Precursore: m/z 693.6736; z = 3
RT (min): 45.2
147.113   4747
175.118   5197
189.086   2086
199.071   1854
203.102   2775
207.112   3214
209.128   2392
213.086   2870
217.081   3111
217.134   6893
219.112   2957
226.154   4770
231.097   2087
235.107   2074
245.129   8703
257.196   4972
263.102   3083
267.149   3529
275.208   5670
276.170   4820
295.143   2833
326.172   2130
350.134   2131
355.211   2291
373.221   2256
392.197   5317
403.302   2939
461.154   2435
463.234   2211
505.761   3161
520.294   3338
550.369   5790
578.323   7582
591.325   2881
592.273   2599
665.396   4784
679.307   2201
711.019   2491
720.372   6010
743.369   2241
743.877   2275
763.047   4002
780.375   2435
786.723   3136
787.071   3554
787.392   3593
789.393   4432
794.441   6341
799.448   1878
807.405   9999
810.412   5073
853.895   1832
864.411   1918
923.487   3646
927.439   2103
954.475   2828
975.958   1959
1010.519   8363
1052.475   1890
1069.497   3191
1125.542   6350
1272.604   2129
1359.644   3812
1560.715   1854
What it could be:
1. KPFFAESFDSEEDFKKK	99%
PTMs: none | Formula: C97H139N21O30 | Intensity explained: 77% | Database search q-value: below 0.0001 | Source protein: Calnexin (DPMN_073449, A0A9D4HD71) | Residues: 60-76 | Taxon: Dreissena polymorpha | Precursor neutral mass: 2077.999 Da
Assigned peaks:
147.113 y1
189.086 int ES-CO
199.071 int ES-H2O
207.112 int SF-CO
209.128 b2-NH3
217.081 int ES
217.134 int PF-CO
219.112 int FA
226.154 b2
235.107 int SF
245.129 int PF
257.196 y2-H2O
263.102 int FD
267.149 int FF-CO
275.208 y2
276.170 int FK
295.143 int FF
350.134 int SFD
355.211 b3-H2O
373.221 b3
392.197 int PFF
403.302 y3
461.154 int DSEE
463.234 int PFFA
505.761 y8++
520.294 b4
550.369 y4
591.325 b5
592.273 int PFFAE
665.396 y5
679.307 int PFFAES
720.372 b6
780.375 y13++
789.393 b7-H2O
794.441 y6
807.405 b7
853.895 y14++
923.487 y7
927.439 y15++
954.475 b8
975.958 y16++
1010.519 y8
1052.475 b9-NH3
1069.497 b9
1125.542 y9
1272.604 y10
1359.644 y11

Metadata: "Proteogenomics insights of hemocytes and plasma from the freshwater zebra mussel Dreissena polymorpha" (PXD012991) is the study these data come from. The material is from Dreissena polymorpha. Proteins were digested with trypsin. Instrument of acquisition: Q Exactive.